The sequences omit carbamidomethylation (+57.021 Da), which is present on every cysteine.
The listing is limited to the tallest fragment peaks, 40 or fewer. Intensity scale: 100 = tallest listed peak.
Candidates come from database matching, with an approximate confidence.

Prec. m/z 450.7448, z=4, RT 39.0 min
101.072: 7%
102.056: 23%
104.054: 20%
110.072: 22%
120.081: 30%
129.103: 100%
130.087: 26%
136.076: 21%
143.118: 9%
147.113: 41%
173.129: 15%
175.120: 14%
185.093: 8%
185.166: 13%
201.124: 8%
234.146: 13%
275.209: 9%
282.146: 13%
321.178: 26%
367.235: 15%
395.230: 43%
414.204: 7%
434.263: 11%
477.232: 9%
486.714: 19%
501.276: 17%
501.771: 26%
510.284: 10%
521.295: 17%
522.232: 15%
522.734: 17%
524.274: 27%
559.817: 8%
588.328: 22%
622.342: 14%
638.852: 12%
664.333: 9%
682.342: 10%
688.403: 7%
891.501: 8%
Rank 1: PPSLETGVQDKEMLKK
Conf.: very strong
Other candidates: none close
Chemical formula: C78H134N20O26S | Mass error: +0.1 ppm | Cleavages seen: 9 of 15 | Precursor neutral mass: 1798.950 Da | Residues the ladder does not order: P1-S3, D10-L14
Assigned peaks: 101.072: imm(Q) | 102.056: imm(E) | 104.054: imm(M) | 129.103: y(1)-18 | 130.087: y(1)-17 | 147.113: y(1) | 173.129: internal-SL-28 | 185.093: internal-PS | 201.124: internal-SL | 275.209: y(2) | 282.146: b(3) | 367.235: a(4) | 395.230: b(4) | 501.276: y(8)-18(2+) | 501.771: y(8)-17(2+) | 510.284: y(8)(2+) | 524.274: b(5) | 559.817: y(9)(2+) | 588.328: y(10)(2+) | 638.852: y(11)(2+) | 664.333: b(7)-18 | 682.342: b(7) | 891.501: y(7)

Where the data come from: Organism of origin: Homo sapiens. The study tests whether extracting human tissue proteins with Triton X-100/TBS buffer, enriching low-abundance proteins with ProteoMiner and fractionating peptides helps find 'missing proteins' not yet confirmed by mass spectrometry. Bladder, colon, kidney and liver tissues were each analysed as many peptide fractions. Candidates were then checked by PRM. Sample details: material: bladder tissue; method: LC-MS/MS, Q Exactive HF. Precursor fragmentation: HCD.